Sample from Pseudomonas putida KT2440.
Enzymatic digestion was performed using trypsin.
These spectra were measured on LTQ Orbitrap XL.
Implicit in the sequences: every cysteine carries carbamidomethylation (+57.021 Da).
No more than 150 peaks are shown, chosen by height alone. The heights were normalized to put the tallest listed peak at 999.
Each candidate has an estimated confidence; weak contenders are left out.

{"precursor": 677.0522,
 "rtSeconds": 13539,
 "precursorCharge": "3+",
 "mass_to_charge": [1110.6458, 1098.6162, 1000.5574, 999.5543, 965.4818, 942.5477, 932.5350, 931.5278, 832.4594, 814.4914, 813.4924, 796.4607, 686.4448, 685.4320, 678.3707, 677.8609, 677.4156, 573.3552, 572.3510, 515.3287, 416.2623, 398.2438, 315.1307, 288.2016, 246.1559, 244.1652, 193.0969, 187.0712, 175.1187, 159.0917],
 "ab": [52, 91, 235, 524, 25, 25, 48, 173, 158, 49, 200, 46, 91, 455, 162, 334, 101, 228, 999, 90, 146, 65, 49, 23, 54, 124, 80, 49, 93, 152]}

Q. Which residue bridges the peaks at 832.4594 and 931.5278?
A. The difference is 99.0684, which corresponds to valine (V), residue mass 99.0684.

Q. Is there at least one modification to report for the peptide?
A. No, none.

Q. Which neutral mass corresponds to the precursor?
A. Multiplying (m/z − 1.00728) by 3 gives a neutral mass of 2028.135 Da.

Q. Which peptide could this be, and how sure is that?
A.
#1 INKSFIEVVGEQLGVQLR 99%

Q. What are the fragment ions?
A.
175.1187  y1
187.0712  internal-GE
288.2016  y2
315.1307  internal-GEQ
416.2623  y3
515.3287  y4
572.3510  y5
573.3552  y5 iso1
685.4320  y6
796.4607  y7-17
813.4924  y7
814.4914  y7 iso1
832.4594  b7
931.5278  b8
932.5350  b8 iso1
942.5477  y8
999.5543  y9
1000.5574  y9 iso1
1098.6162  y10